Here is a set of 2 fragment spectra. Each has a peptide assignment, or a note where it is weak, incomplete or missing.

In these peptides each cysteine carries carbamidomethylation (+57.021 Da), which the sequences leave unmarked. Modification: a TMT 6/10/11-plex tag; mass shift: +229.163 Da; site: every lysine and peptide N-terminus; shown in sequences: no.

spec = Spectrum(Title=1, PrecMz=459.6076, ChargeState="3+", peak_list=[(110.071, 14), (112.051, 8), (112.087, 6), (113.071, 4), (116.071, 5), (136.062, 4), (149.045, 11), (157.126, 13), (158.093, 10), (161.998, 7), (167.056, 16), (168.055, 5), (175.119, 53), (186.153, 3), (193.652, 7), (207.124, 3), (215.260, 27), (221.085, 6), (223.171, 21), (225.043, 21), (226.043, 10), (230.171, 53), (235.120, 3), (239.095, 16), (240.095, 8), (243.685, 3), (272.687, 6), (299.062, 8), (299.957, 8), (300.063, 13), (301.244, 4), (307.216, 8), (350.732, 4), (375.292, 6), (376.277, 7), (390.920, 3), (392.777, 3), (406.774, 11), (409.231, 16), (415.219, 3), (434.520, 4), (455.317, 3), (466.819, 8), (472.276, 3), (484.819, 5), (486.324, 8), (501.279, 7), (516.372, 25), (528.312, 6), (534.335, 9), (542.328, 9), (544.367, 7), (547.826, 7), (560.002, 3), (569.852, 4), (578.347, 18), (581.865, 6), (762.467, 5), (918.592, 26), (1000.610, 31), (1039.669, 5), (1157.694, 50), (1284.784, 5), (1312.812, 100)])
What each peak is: no ion series assigned
Shortlist: no confident match
Neutral mass: 1375.801 Da

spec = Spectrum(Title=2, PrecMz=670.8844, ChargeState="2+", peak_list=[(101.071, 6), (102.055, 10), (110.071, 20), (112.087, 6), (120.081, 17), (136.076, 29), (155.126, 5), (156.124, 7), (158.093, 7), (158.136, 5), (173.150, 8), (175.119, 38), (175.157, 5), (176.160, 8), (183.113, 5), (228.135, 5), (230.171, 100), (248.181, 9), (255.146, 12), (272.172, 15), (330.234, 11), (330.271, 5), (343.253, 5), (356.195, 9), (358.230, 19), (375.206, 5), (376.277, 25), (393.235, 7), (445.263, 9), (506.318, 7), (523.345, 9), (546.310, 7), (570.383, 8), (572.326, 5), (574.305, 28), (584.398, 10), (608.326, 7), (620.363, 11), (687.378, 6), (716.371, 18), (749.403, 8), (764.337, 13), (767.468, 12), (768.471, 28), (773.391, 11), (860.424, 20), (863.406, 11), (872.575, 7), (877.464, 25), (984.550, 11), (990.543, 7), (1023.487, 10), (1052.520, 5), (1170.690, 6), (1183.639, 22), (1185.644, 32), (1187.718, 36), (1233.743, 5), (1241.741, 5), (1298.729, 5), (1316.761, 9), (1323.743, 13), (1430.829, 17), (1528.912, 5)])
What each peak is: no ion series assigned
Shortlist: no peptide assigned
Neutral mass: 1339.754 Da

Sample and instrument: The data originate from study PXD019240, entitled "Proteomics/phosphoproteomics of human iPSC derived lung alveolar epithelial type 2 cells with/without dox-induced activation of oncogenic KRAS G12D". The analysed material came from Homo sapiens. Protein cleavage by trypsin. Which instrument? Q Exactive HF-X. Note that fragments of known charge are reported as if singly charged.